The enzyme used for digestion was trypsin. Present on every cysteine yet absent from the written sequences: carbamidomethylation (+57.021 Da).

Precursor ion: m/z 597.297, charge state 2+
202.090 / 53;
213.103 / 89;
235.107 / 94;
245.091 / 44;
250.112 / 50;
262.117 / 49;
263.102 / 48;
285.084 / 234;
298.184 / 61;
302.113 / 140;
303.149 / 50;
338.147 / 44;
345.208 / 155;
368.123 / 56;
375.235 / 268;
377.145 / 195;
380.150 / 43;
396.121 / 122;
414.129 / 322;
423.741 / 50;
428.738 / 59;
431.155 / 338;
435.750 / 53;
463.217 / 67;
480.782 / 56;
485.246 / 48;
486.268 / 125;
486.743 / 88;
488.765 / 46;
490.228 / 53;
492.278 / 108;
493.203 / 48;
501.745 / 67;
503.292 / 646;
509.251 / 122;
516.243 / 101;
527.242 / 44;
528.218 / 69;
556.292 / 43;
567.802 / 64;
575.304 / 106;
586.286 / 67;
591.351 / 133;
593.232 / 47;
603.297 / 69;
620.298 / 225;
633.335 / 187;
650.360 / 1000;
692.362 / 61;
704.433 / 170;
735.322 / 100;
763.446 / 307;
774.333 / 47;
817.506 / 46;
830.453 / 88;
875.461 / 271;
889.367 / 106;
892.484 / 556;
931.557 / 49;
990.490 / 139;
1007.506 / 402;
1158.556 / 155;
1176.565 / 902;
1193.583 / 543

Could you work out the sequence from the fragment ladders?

A neutral mass of 1192.579 Da follows from the precursor at m/z 597.297 with charge 2+.

Beginning at water plus a proton (19.018), read the y ions from the C-terminus:
y 375.235: +356.217 = an unassigned stretch
y 503.292: +128.057 = Q
y 650.360: +147.068 = F
y 763.446: +113.086 = L/I
y 892.484: +129.038 = E
y 1007.506: +115.022 = D
Going from the last y ion to the whole peptide (MH+): 186.08 = W

b ions: N-terminus first, starting mass one proton (1.007):
b2 302.113: +301.106 = maybe D + W; order not shown
b3 431.155: +129.042 = E

That gives WDELFQ<356.217>; these steps do not settle the rest. I and L are not distinguished.

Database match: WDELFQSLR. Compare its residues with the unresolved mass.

356.217 Da is SLR, whose residues add up to 356.217.
Calculated mass 1192.588 Da; observed 1192.579 Da.

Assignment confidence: 99%
Annotation: 302.113 b2+, 375.235 y3+, 431.155 b3+, 486.268 y4-NH3+, 503.292 y4+, 633.335 y5-NH3+, 650.360 y5+, 763.446 y6+, 875.461 y7-NH3+, 889.367 b7-NH3+, 892.484 y7+, 990.490 y8-NH3+, 1007.506 y8+, 1193.583 prec+